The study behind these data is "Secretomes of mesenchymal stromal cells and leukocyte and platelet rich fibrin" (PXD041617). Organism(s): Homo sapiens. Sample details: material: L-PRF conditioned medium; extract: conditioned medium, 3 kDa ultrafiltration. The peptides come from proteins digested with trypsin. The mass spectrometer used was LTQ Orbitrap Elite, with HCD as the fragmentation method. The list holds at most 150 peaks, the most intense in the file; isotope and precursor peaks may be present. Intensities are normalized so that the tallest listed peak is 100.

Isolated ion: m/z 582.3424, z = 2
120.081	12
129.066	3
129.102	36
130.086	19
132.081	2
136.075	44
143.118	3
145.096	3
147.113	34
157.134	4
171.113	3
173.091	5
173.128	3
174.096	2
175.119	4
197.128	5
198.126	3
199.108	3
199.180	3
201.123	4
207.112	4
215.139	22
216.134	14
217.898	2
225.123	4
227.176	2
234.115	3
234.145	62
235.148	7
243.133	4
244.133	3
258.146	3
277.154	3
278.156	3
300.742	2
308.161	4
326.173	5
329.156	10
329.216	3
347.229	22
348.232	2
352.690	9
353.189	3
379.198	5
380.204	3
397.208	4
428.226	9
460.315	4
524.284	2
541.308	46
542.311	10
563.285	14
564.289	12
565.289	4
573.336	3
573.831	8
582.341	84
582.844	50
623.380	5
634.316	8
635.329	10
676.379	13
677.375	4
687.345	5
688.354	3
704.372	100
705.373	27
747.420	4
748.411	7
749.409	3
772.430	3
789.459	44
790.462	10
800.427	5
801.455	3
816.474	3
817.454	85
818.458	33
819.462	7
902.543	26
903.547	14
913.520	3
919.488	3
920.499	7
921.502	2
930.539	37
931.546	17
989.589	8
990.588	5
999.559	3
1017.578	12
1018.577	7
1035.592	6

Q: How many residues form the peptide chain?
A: A total of 10 residues.

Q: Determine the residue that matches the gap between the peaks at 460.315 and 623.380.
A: Observed difference: 163.065. Matching residue: tyrosine (Y). Residue mass: 163.063.

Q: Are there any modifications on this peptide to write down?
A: Negative.

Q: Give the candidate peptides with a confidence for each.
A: RGDVIYILSK 0.99

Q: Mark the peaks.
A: y1-H2O 129.10, y1-NH3 130.09, imm(Y) 136.08, y1 147.11, internal LS-CO 173.13, internal IL-CO 199.18, internal LS 201.12, y2-H2O 216.13, internal IL 227.18, y2 234.15, y2 M+1 235.15, internal IY 277.15, b3 329.16, y3-H2O 329.22, y3 347.23, y3 M+1 348.23, b6++ 352.69, b6++ M+1 353.19, b4 428.23, y4 460.32, b5-NH3 524.28, b5 541.31, b5 M+1 542.31, precursor-H2O++ 573.34, precursor-NH3++ 573.83, precursor++ 582.34, precursor++ M+1 582.84, y5 623.38, a6 676.38, b6-NH3 687.35, b6-NH3 M+1 688.35, b6 704.37, b6 M+1 705.37, a7 789.46, a7 M+1 790.46, b7-NH3 800.43, b7 817.45, b7 M+1 818.46, b7 M+2 819.46, a8 902.54, a8 M+1 903.55, b8-NH3 913.52, b8 930.54, b8 M+1 931.55, b9-H2O 999.56, b9 1017.58, b9 M+1 1018.58

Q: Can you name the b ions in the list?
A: b3, b4, b5, b6, b7, b8 and b9.

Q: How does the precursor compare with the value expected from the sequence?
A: Calculated m/z: 582.3428; error: -0.7 ppm.